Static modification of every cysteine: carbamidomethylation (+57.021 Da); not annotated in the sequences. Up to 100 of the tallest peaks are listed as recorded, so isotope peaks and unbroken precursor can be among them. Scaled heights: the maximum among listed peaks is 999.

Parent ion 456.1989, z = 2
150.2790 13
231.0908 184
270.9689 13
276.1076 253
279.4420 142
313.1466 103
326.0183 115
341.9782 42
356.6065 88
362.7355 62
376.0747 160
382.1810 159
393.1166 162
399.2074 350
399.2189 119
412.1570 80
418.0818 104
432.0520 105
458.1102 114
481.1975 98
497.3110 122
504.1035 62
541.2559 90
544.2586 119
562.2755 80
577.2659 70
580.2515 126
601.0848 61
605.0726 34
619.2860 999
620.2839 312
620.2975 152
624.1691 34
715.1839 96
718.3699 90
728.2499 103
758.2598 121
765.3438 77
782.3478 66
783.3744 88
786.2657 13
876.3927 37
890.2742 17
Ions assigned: y3 +SHR = 399.2074, y4 +Y = 562.2755, y5 +G = 619.2860, y6 +Y = 782.3478, y3-NH3 = 382.1810, y4-H2O = 544.2586, y6-NH3 = 765.3438, y5 isotope = 620.2839
Interpretation: EYGYSHR - 95%
Molecular formula: C40H54N12O13
Calculated monoisotopic mass: 910.3933 Da
Backbone bonds with an ion: 4 of 6
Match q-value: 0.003
Measured neutral mass: 910.383 Da
Residues whose order the peaks leave open: S5-R7

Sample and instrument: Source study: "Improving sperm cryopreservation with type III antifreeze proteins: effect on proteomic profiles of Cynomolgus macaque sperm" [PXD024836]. Conditions of this sample: organism: Macaca fascicularis; material: sperm. Cleaved with trypsin. The mass spectrometer used for acquisition was timsTOF Pro.